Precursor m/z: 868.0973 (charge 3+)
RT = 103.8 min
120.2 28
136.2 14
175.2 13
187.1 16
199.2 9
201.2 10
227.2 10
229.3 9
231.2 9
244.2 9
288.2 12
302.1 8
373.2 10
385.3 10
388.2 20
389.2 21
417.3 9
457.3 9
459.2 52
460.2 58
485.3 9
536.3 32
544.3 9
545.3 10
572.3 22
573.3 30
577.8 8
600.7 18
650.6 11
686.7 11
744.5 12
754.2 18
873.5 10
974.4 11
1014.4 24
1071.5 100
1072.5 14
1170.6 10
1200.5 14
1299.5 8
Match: [Acetyl]-M[Oxidation]TEQENKIPTATEIEQQLRER - toss-up
Neutral mass: 2601.270 Da
Assignments: 175.2 [y1], 460.2 [y3], 573.3 [y4], 1071.5 [y8], 536.3 [y8++], 1200.5 [y9], 600.7 [y9++], 686.7 [y11++], 1014.4 [b8-H2O], 1072.5 [y8 isotope]

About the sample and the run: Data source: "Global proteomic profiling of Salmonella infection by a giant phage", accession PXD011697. The analysed material came from Salmonella phage SPN3US. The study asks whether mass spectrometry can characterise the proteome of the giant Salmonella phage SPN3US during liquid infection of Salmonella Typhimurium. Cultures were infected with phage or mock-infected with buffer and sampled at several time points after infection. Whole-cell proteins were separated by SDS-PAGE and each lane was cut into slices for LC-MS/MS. The sample: material: cells; medium: M9CA medium with glucose. Enzyme: trypsin. Instrument used: Orbitrap Fusion Lumos. The fragment scans are low resolution (about ±0.5 m/z).